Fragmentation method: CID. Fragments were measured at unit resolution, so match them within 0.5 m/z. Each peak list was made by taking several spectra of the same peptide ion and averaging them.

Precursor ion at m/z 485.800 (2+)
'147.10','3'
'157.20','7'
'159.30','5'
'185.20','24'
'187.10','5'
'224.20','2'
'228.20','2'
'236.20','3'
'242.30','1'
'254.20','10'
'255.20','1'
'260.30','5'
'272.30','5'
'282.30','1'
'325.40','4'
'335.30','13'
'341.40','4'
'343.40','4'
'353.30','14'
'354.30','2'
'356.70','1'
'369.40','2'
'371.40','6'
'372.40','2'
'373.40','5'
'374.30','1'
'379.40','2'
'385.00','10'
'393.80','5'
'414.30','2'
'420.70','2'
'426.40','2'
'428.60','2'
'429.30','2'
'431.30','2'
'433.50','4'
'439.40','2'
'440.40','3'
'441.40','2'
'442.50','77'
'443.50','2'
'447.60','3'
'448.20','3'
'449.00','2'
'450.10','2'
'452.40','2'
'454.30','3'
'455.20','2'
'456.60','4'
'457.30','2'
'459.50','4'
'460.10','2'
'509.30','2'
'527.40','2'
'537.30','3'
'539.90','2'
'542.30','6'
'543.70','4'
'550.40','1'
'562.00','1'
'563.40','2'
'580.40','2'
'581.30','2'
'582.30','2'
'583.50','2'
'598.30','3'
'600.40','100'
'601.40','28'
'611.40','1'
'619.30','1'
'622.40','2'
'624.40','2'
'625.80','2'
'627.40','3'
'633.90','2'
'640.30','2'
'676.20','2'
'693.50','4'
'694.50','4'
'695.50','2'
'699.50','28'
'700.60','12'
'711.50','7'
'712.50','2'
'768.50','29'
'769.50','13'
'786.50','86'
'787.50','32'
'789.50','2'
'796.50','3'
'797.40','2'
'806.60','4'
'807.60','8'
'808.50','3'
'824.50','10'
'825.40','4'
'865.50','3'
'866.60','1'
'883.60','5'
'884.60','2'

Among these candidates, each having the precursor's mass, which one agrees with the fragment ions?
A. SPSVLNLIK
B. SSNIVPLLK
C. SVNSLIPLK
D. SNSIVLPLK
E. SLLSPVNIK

Pick A, SPSVLNLIK. b and y ions matched: 15 for A, 10 for B, 9 for C, 9 for D and 7 for E.

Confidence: 0.99
Fragment ions: y1 at 147.10; a2 at 157.20; b2 at 185.20; b3-H2O at 254.20; y2 at 260.30; b3 at 272.30; b4-H2O at 353.30; b4-H2O isotope at 354.30; b4 at 371.40; b4 isotope at 372.40; y3 at 373.40; y3 isotope at 374.30; y7-H2O²⁺ at 385.00; y8²⁺ at 442.50; b6-NH3 at 581.30; y5-NH3 at 583.50; b6 at 598.30; y5 at 600.40; y5 isotope at 601.40; b7-H2O at 693.50; y6 at 699.50; y6 isotope at 700.60; b7 at 711.50; b7 isotope at 712.50; y7-H2O at 768.50; y7 at 786.50; y7 isotope at 787.50; b8-H2O at 806.60; b8-NH3 at 807.60; b8-NH3 isotope at 808.50; b8 at 824.50; b8 isotope at 825.40; y8 at 883.60; y8 isotope at 884.60